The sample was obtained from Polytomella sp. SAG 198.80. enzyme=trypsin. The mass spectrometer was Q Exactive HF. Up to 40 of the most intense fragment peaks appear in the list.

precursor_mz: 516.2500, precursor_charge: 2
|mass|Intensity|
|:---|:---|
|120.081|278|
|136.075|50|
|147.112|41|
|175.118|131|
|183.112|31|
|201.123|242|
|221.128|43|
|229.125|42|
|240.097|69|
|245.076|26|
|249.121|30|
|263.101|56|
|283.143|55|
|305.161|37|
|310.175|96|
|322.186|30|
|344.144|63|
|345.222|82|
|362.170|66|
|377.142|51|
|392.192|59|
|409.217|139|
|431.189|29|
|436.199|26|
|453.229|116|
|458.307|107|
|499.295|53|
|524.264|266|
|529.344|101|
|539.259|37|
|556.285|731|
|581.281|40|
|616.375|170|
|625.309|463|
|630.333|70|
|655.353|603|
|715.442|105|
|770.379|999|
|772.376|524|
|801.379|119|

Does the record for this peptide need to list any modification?
No.

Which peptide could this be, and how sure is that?
GGFDVFYAR
ID confidence: firm, 99%
Other possibilities: none close

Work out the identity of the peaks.
Imm-F = 120.081; Imm-Y = 136.075; y1 = 175.118; internal FD = 263.101; internal FDV = 362.170; b4 = 377.142; y3-NH3 = 392.192; y3 = 409.217; y4-NH3 = 539.259; y4 = 556.285; y5 = 655.353; y6 = 770.379

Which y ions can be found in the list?
y1, y3, y4, y5 and y6.

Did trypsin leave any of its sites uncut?
No missed sites.